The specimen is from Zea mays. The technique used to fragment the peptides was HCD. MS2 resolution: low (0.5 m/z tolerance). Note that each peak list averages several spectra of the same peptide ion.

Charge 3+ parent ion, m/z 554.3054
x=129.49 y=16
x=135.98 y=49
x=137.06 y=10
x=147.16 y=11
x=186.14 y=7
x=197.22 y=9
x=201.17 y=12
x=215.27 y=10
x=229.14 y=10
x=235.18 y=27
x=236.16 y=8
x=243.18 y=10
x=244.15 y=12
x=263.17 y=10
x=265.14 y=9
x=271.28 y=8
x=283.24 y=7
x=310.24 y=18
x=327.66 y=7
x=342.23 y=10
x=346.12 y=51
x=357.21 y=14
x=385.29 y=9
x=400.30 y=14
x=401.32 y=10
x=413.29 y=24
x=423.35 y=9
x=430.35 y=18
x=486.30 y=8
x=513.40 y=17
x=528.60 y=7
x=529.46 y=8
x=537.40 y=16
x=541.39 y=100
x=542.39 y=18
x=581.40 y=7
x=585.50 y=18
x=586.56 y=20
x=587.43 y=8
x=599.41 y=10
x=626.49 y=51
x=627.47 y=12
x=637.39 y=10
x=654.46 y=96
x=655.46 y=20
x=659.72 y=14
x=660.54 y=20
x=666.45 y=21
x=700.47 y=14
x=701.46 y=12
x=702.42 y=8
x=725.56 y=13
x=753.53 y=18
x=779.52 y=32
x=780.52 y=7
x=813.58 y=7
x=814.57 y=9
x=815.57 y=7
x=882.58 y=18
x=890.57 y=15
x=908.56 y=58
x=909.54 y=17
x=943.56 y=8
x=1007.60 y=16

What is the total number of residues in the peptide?
The peptide has 14 residues.

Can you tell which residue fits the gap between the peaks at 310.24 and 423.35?
The observed gap, 113.11, agrees with the residue mass of leucine or isoleucine (L/I), 113.08.

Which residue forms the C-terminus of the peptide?
That is lysine (K).

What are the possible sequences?
#1 RQGAQLVELENLYK (99%)

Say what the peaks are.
{"y1": 147.16, "y2": 310.24, "y3": 423.35, "y4": 537.40, "y5": 666.45, "y6": 779.52, "y7": 908.56, "y8": 1007.60, "y11++": 660.54, "b3": 342.23, "b4": 413.29, "b5": 541.39, "b5++": 271.28, "b6": 654.46, "b6++": 327.66, "b7": 753.53, "b8": 882.58, "y7-H2O": 890.57, "b6-NH3": 637.39, "a4": 385.29, "a5": 513.40, "a6": 626.49, "imm. Y": 135.98, "b5 isotope": 542.39, "b6 isotope": 655.46, "y6 isotope": 780.52, "y7 isotope": 909.54}

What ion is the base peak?
At m/z 541.39 the ion is b5, which denotes the first 5 residues (RQGAQ), charge 1+.

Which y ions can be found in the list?
y1, y2, y3, y4, y5, y6, y7, y8 and y11.